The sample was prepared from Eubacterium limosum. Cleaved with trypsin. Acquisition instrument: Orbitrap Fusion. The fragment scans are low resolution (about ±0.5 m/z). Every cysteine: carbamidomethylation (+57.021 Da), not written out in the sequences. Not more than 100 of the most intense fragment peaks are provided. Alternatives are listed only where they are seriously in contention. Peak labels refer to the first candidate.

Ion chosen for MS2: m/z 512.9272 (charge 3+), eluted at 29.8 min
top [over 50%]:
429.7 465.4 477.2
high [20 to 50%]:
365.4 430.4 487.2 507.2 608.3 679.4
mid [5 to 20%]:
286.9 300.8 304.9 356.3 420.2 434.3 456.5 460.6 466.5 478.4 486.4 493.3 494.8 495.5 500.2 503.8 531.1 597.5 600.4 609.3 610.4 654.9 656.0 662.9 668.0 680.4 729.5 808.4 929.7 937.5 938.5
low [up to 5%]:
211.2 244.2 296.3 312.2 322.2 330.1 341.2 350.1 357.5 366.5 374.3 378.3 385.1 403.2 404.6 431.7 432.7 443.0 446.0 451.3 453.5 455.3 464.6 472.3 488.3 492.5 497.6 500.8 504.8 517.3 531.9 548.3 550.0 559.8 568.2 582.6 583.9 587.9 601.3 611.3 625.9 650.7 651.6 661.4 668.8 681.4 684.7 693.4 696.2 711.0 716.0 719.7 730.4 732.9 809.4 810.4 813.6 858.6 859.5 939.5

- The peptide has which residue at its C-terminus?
  It is lysine (K).

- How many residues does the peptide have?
  13 residues.

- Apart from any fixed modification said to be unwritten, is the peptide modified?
  No, nothing to report.

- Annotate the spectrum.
  * 286.9 = b7³⁺
* 300.8 = b5²⁺
* 356.3 = b6-H2O²⁺ or b3-H2O
* 365.4 = b6²⁺
* 374.3 = b3
* 420.2 = y3
* 429.7 = b7²⁺
* 434.3 = y11³⁺
* 456.5 = b8-H2O²⁺
* 465.4 = b8²⁺
* 477.2 = y4
* 478.4 = y4 13C
* 487.2 = b4
* 488.3 = b4 13C
* 507.2 = p-H2O³⁺
* 531.1 = b9²⁺
* 600.4 = b5
* 601.3 = b5 13C
* 608.3 = y5
* 609.3 = y5 13C
* 679.4 = y6
* 680.4 = y6 13C
* 729.5 = b6
* 730.4 = b6 13C
* 808.4 = y7
* 809.4 = y7 13C
* 937.5 = y8
* 938.5 = y8 13C

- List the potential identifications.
  HVHLLEEAMGCLK
Confidence in the match: 99%

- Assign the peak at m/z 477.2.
  The ion at m/z 477.2 is y4, corresponding to the last 4 residues (GCLK), charge 1+.

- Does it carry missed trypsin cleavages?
  No, none.

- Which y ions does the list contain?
  y3, y4, y5, y6, y7, y8 and y11.